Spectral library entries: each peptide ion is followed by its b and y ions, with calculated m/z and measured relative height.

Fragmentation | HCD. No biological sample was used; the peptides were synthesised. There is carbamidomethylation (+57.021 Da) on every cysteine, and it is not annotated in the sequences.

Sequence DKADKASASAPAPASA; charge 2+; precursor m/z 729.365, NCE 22
244.1292 5 b2
248.1241 8 y3
315.1663 3 b3
416.2140 98 y5
430.1932 6 b4
513.2667 3 y6
521.7618 7 b11++
558.2882 7 b5
584.3038 51 y7
605.8068 50 b13++
671.3359 4 y8
671.8517 11 y15++
684.8413 100 b15++
716.3574 13 b7
742.3730 6 y9
874.4265 50 b9
900.4421 7 y11
1028.5371 6 y12
1042.5164 86 b11
1210.6062 8 b13
1214.6012 10 y14

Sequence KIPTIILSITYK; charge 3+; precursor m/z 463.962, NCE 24
147.1128 6 y1
310.1761 5 y2
333.7311 4 b6++
362.7156 14 y6++
411.2238 19 y3
440.2867 15 b4
524.3079 15 y4
553.3708 86 b5
611.3399 100 y5
666.4549 48 b6
724.4240 93 y6
779.5389 5 b7
837.5081 19 y7

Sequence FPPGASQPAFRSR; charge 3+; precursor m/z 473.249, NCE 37
175.1190 57 y1
245.1284 13 b2
262.1510 5 y2
367.2088 11 y6++
510.2727 10 y9++
538.7834 33 y10++
578.7985 8 b11++
587.3098 100 y11++
733.4104 12 y6

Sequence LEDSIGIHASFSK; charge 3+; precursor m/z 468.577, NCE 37
147.1128 100 y1
234.1448 47 y2
243.1339 23 b2
338.6743 31 y6++
381.2133 15 y3
395.2163 10 y7++
423.7271 16 y8++
468.2453 82 y4
480.2691 11 y9++
539.2824 62 y5
676.3413 70 y6
846.4468 77 y8

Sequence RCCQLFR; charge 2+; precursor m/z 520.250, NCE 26
175.1190 100 y1
303.1178 8 b4++
317.1390 4 b2
322.1874 6 y2
359.6598 11 b5++
433.1940 8 b6++
435.2714 5 y3
442.1993 5 y6++
477.1697 4 b3
563.3300 6 y4
605.2283 30 b4
718.3123 66 b5
723.3607 13 y5
865.3807 93 b6
883.3913 46 y6

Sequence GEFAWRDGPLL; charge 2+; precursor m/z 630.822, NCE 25
132.1019 13 y1
187.0713 35 b2
245.1860 1 y2
334.1397 59 b3
342.2387 15 y3
399.2602 5 y4
405.1768 30 b4
428.7374 2 y7++
460.2065 4 b8++
464.2560 5 y8++
508.7329 27 b9++
514.2871 8 y5
537.7902 56 y9++
565.2749 35 b10++
591.2562 8 b5
602.3115 1 y10++
670.3882 47 y6
747.3573 21 b6
856.4676 100 y7
862.3842 10 b7
919.4057 26 b8
927.5047 67 y8
1016.4584 1 b9
1074.5731 32 y9
1129.5425 16 b10

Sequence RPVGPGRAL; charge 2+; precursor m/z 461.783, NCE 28
132.1019 9 y1
203.1390 13 y2
254.1611 4 b2
353.2296 8 b3
360.7168 55 b7++
383.7321 16 y8++
396.2354 20 b8++
410.2510 6 b4
513.3143 5 y5
564.3253 5 b6
570.3358 15 y6
669.4042 10 y7
766.4570 100 y8

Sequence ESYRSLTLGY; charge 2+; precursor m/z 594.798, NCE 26
182.0812 54 y1
217.0819 2 b2
239.1026 100 y2
352.1867 20 y3
419.2087 5 b7++
453.2344 7 y4
475.7507 3 b8++
504.2614 9 b9++
530.2771 1 y9++
536.2463 3 b4
566.3184 1 y5
623.2784 2 b5
736.3624 18 b6
809.4516 4 y7
837.4101 48 b7
950.4942 90 b8
972.5149 6 y8
1007.5156 50 b9
1059.5470 2 y9

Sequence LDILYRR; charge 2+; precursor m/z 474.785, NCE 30
175.1190 42 y1
229.1183 12 b2
304.1874 4 y4++
342.2024 5 b3
360.7294 100 y5++
418.2429 8 y6++
494.2834 7 y3
607.3674 5 y4
774.4509 8 b6
835.4785 2 y6

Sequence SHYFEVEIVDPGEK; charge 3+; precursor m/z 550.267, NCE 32
147.1128 2 y1
215.6185 1 y4++
225.0982 14 b2
273.1319 1 y5++
276.1554 2 y2
322.6661 1 y6++
332.6399 1 b5++
333.1768 4 y3
379.2082 1 y7++
382.1741 1 b6++
388.1616 17 b3
430.2296 100 y4
446.6954 1 b7++
535.2300 10 b4
545.2566 14 y5
644.3250 24 y6
664.2725 36 b5
757.4091 17 y7
763.3409 19 b6
886.4517 9 y8
892.3835 21 b7
985.5201 1 y9
1005.4677 3 b8

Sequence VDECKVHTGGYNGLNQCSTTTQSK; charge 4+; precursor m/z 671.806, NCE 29
147.1128 7 y1
215.1026 13 b2
234.1448 16 y2
344.1452 6 b3
362.2034 10 y3
434.7027 3 b7++
454.2032 3 b12+++
456.7082 7 y8++
463.2511 22 y4
473.2104 2 b13+++
504.1759 5 b4
520.7375 8 y9++
542.2480 4 b10++
548.9194 4 b15+++
564.2988 33 y5
577.7590 7 y10++
591.6055 9 b16+++
623.7797 12 b11++
644.9491 5 b17+++
665.3464 36 y6
680.8011 11 b12++
709.3119 79 b13++
731.3392 5 b6
752.3785 100 y7
765.8539 34 b14++
822.8754 19 b15++
868.3982 6 b7
886.9047 8 b16++
912.4091 56 y8
1040.4677 11 y9
1154.5106 7 y10